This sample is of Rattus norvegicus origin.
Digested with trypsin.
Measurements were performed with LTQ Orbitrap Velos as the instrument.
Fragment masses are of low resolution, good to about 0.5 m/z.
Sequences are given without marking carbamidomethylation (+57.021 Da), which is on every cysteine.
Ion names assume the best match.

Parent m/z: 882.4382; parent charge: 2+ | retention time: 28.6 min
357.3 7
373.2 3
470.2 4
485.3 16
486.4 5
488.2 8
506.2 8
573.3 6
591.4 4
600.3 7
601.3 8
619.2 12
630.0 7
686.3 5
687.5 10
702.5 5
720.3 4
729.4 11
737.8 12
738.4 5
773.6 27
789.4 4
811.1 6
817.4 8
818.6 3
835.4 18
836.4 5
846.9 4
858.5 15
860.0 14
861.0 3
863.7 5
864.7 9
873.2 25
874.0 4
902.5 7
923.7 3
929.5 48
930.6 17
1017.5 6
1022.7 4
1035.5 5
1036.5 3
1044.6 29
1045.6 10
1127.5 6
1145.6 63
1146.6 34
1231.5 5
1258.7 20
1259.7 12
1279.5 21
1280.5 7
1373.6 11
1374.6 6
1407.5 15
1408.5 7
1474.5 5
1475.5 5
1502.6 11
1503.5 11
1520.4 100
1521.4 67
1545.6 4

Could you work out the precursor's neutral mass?
M = (m/z − 1.00728) × 2 = 1762.862 Da.

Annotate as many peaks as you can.
357.3  y3 +IPK
485.3  y4 +K
600.3  y5 +D
729.4  y6 +E
858.5  y7 +E
929.5  y8 +A
1044.6  y9 +D
1145.6  y10 +T
573.3  y10^2
1258.7  y11 +I
630.0  y11^2
1373.6  y12 +D
687.5  y12^2
737.8  y13^2 +T
773.6  y14^2 +A
846.9  y15^2 +F
506.2  b5
619.2  b6 +I
720.3  b7 +T
835.4  b8 +D
1035.5  b10 +AE
1279.5  b12 +ED
1127.5  y10-H2O
373.2  b4-H2O
488.2  b5-H2O
601.3  b6-H2O
702.5  b7-H2O
817.4  b8-H2O
1017.5  b10-H2O
591.4  a6
873.2  parent-H2O^2
486.4  y4 M+1
818.6  b8-H2O M+1
836.4  b8 M+1
930.6  y8 M+1
1036.5  b10 M+1
1045.6  y9 M+1
1146.6  y10 M+1
1259.7  y11 M+1
1280.5  b12 M+1
1374.6  y12 M+1

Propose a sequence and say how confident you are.
AFATDITDAEEDKIPK, confident, 99%

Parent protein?
S-arrestin (Sag, P15887), residues 152 to 167.